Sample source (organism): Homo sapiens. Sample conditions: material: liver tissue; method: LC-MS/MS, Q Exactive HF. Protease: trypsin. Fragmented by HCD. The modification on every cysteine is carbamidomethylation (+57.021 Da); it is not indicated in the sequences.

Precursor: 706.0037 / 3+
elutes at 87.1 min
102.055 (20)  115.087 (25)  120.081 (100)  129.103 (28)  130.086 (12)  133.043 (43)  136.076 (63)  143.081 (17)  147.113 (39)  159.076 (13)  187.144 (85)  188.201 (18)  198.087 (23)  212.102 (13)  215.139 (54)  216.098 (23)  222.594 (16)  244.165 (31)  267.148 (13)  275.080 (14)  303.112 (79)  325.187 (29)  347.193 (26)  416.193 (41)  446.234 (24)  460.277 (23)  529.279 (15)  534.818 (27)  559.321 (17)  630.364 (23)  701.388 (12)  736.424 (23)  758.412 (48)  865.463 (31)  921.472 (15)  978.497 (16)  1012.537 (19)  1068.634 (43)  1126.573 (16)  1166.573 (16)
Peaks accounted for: y1 +K at 147.113, y4 +NNA at 446.234, y5 +I at 559.321, y7 +AA at 701.388, y8 +G at 758.412, y9 +Y at 921.472, y10 +G at 978.497, y12 +ST at 1166.573, b1 +(+43.01)-V at 143.081, b2 +C at 303.112, b3 +L at 416.193, b4 +L at 529.279, y1-18 at 129.103, y1-17 at 130.086, a1 at 115.087, internal TG at 159.076, internal GCG at 275.080, immonium F at 120.081, immonium C(cam) at 133.043, immonium Y at 136.076
Candidate: (+43.01)-VCLLGCGFSTGYGAAINNAK [99%]
Molecular formula: C90H142N26O29S2 | Precursor mass error: +0.7 ppm | Matched intensity: 53% | Organism: Homo sapiens | Measured neutral mass: 2114.989 Da | Residues whose order the peaks leave open: G5-F8, S9-T10, N17-A19